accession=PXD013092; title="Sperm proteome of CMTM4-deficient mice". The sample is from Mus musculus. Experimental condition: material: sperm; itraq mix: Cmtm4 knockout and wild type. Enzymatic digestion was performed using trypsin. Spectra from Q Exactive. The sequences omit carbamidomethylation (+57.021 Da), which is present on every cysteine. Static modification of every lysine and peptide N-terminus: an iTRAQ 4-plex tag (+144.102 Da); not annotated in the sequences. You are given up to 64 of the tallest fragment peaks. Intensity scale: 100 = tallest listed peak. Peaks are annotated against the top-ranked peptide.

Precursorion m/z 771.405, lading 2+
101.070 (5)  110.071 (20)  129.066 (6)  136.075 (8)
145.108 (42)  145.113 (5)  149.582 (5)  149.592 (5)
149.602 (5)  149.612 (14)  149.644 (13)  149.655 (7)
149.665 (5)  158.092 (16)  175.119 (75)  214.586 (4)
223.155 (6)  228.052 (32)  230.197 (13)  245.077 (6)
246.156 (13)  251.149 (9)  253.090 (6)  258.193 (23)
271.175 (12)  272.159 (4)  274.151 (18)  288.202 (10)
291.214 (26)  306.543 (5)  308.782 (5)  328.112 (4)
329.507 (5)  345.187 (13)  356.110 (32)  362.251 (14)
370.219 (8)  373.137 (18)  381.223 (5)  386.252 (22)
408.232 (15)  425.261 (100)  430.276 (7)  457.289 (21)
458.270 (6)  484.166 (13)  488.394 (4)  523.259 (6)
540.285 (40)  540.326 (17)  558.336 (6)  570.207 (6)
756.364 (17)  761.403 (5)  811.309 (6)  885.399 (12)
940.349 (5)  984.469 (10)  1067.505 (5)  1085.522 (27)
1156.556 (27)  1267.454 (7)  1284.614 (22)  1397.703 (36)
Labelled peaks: y1+ (175.119) | y2+ (288.202) | y3+ (425.261) | y4+ (540.285) | y6+ (756.364) | y7+ (885.399) | y8+ (984.469) | y9+ (1085.522) | y10+ (1156.556) | y11+ (1284.614) | b1+ (258.193) | b2+ (386.252) | b3+ (457.289) | b4+ (558.336) | y1-NH3+ (158.092) | y2-NH3+ (271.175) | y3-NH3+ (408.232) | y4-NH3+ (523.259) | y9-H2O+ (1067.505) | b4-H2O+ (540.326) | a1+ (230.197) | internal HI-CO (223.155) | internal HI (251.149) | internal ATV (272.159) | immonium Q (101.070) | immonium H (110.071) | intact tag (145.108)
Proposed peptides:
1. LQATVETDDHIR [99%]
Chemical formula: C62[13C]3H108N19[15N]O23
Monoisotopic mass: 1540.7967 Da
Share of listed intensity explained: 60%
Bonds covered: 10 of 11
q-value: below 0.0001
From protein: Lipopolysaccharide-responsive and beige-like anchor protein (Lrba, Q9ESE1)
Position in protein: 2765-2776
Protein's organism: Mus musculus
Stretches of unproven order: T7-D8